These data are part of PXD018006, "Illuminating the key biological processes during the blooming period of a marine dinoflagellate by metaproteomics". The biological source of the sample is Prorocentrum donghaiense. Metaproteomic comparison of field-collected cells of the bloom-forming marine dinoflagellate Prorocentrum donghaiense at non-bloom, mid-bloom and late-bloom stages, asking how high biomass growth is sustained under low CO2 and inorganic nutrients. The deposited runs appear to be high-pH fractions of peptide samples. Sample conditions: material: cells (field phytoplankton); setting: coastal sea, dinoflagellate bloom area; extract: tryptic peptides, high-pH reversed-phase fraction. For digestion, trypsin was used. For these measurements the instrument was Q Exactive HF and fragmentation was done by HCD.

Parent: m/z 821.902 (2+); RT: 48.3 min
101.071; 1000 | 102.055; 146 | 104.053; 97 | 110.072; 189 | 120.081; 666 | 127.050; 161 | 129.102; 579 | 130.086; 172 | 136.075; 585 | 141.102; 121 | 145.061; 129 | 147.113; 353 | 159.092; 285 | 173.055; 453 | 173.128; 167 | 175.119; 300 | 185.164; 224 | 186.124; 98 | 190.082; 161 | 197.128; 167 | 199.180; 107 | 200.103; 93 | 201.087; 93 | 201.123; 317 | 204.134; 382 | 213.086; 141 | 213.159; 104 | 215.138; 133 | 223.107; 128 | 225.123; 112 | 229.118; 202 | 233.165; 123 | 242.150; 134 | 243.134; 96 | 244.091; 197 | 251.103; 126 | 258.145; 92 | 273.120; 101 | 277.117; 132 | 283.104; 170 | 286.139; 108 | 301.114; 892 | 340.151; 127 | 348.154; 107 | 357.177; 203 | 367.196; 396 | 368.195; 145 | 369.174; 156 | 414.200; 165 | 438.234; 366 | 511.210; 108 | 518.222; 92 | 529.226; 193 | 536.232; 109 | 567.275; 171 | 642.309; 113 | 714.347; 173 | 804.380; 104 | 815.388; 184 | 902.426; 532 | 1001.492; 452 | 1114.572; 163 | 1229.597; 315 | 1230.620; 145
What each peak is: 147.11 is y1, 204.13 is y2, 367.20 is y3, 438.23 is y4, 567.28 is y5, 714.35 is y6, 815.39 is y7, 902.43 is y8, 1001.49 is y9, 1114.57 is y10, 1229.60 is y11, 173.06 is b2, 301.11 is b3, 414.20 is b4, 529.23 is b5, 642.31 is b6, 129.10 is y1-H2O, 130.09 is y1-NH3, 186.12 is y2-H2O, 283.10 is b3-H2O, 511.21 is b5-H2O, 145.06 is a2, 273.12 is a3, 185.16 is internal IV-CO, 201.09 is internal EA, 201.12 is internal LD-CO, 213.16 is internal IV, 229.12 is internal LD, 242.15 is internal QL, 244.09 is internal DQ, 277.12 is internal FE, 348.15 is internal FEA, 357.18 is internal DQL, 101.07 is imm(Q), 102.06 is imm(E), 120.08 is imm(F), 136.08 is imm(Y)
Matches:
1. GDQLDIVSTFEAYGK [near certain]
Bond coverage: 13 of 14; Precursor neutral mass: 1641.789 Da; Residues the ladder does not order: G1-D2